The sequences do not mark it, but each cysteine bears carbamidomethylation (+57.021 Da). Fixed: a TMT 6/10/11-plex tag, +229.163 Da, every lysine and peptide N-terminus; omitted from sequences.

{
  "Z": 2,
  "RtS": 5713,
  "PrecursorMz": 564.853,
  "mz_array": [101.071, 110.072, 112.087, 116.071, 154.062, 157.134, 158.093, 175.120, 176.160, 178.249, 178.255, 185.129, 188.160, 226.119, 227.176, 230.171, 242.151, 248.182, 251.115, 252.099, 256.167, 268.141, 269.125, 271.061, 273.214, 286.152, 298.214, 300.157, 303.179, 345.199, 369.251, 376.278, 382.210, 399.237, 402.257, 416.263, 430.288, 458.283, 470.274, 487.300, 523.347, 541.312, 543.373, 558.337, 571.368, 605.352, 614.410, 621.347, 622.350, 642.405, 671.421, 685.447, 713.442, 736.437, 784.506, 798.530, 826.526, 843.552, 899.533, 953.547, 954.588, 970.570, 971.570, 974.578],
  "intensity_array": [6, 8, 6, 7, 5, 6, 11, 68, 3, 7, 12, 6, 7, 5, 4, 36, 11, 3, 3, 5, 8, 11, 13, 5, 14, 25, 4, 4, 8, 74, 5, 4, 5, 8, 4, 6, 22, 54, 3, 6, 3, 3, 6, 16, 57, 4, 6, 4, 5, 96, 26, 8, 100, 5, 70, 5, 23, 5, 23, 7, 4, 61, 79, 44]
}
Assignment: DILAALQR
Chance of being right: 90%
Modifications: only the fixed ones | Elemental formula: C47[13C]4H90N13[15N]O14 | Share of listed intensity explained: 69% | Backbone bonds with an ion: 7 of 7 | Precursor neutral mass: 1127.691 Da | Residues the ladder does not order: none
Fragment annotation: 713.44 (b5), 642.41 (b4), 345.20 (b1), 784.51 (y7), 175.12 (y1), 571.37 (b3), 458.28 (b2), 230.17 (cleaved tag), 671.42 (y6), 286.15 (y2-NH3), 826.53 (b6), 430.29 (a2), 558.34 (y5), 242.15 (internal LQ), 158.09 (y1-NH3), 256.17 (internal LAA), 399.24 (y3-NH3), 685.45 (a5), 303.18 (y2), 487.30 (y4), 614.41 (a4), 543.37 (a3), 157.13 (internal LA-CO), 185.13 (internal LA), 112.09 (immonium R-NH3), 101.07 (immonium Q), 416.26 (y3), 369.25 (internal ILAA), 798.53 (a6), 954.59 (b7), 227.18 (internal IL), 298.21 (internal ILA), 470.27 (y4-NH3), 541.31 (y5-NH3)

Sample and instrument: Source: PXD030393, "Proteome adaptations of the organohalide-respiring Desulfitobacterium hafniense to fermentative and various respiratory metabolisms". The analysed material came from Desulfitobacterium hafniense DCB-2. Recorded for this sample: strain: DCB-2; material: cells; extract: OFF-Gel peptide fraction; fraction: 04. Protein digestion was performed with trypsin. Note that the data were acquired on Orbitrap Fusion Lumos with HCD fragmentation.